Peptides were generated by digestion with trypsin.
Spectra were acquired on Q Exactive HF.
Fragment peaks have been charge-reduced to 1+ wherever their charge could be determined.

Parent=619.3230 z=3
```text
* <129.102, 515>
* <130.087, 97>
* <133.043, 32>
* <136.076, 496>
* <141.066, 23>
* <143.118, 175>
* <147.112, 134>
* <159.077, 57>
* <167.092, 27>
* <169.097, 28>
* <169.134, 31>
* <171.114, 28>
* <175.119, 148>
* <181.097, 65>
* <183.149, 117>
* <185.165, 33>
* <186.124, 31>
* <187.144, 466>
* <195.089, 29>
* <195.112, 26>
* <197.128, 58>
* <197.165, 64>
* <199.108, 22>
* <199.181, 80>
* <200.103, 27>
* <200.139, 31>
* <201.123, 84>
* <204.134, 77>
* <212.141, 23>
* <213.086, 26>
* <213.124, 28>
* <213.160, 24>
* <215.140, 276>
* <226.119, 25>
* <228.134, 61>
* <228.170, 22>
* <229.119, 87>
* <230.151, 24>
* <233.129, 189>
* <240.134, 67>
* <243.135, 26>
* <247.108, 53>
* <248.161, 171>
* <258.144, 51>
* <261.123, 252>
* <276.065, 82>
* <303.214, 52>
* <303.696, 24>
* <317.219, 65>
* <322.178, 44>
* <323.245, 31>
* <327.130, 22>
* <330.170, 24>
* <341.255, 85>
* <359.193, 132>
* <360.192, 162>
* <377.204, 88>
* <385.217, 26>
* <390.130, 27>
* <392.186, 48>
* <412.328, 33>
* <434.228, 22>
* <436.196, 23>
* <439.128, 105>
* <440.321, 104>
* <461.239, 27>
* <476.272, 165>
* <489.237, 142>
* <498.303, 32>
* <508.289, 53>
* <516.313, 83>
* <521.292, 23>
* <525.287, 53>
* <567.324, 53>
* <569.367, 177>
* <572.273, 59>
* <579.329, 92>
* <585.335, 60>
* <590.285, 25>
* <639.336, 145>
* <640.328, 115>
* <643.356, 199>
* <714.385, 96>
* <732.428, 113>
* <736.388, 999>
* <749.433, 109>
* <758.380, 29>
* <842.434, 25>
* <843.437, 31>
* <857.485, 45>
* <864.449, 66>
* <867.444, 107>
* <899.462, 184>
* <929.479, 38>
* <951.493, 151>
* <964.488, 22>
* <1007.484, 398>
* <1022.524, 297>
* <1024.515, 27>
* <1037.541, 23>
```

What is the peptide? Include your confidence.
* KVIVEYC(cam)DIPYVETK (prob. 99%)

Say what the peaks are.
129.102 y1-H2O, 130.087 y1-NH3, 133.043 immonium C(cam), 136.076 immonium Y, 147.112 y1, 228.170 b2, 230.151 y2-H2O, 248.161 y2, 323.245 b3-H2O, 341.255 b3, 359.193 y3-H2O, 360.192 int(PYV), 377.204 y3, 412.328 a4, 439.128 int(YC(cam)D), 440.321 b4, 476.272 y4, 489.237 int(DIPY), 569.367 b5, 590.285 int(PYVET), 639.336 y5, 732.428 b6, 736.388 y6, 964.488 y8, 1007.484 b8